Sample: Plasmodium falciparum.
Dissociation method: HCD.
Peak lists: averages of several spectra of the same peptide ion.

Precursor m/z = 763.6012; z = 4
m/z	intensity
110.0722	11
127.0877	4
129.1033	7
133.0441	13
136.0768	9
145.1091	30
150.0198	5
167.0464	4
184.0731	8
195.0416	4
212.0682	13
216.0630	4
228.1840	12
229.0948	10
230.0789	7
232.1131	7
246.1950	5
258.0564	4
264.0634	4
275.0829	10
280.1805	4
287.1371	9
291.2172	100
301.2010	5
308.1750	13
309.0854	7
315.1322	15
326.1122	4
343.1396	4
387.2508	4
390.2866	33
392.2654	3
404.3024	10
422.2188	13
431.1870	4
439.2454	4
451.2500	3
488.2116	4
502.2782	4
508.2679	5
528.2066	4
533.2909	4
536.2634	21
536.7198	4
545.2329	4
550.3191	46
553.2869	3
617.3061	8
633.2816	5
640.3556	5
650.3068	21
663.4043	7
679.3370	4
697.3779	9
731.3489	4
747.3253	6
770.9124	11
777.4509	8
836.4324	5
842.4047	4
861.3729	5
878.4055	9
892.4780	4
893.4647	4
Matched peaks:
m/z 291.2172: y1 +K(itraq4)
m/z 390.2866: y2 +V
m/z 550.3191: y3 +C(cam)
m/z 663.4043: y4 +I
m/z 777.4509: y5 +N
m/z 892.4780: y6 +D
m/z 640.3556: y8++ +K(itraq4)D
m/z 697.3779: y9++ +N
m/z 770.9124: y10++ +F
m/z 836.4324: y11++ +M
m/z 308.1750: b1 +(itraq4)-Y
m/z 422.2188: b2 +N
m/z 536.2634: b3 +N
m/z 650.3068: b4 +N
m/z 533.2909: y3-NH3
m/z 633.2816: b4-NH3
m/z 747.3253: b5-NH3
m/z 861.3729: b6-NH3
m/z 280.1805: a1
m/z 508.2679: a3
m/z 229.0948: internal-NN
m/z 230.0789: internal-DN
m/z 275.0829: internal-NC(cam)
m/z 343.1396: internal-NNN
m/z 387.2508: internal-NK(itraq4)
m/z 502.2782: internal-NK(itraq4)D
m/z 617.3061: internal-NK(itraq4)DD
m/z 133.0441: C(cam) immonium
m/z 136.0768: Y immonium
m/z 145.1091: tag ion
Best hit: (itraq4)-YNNNNNNNC(cam)NMFNK(itraq4)DDNIC(cam)VK(itraq4) - secure, 99%
PTMs: an iTRAQ 4-plex tag on the N-terminus, carbamidomethylation on C9, an iTRAQ 4-plex tag on K14, carbamidomethylation on C19 and an iTRAQ 4-plex tag on K21 | Formula: C116[13C]9H195N38[15N]3O42S3 | Intensity explained: 68%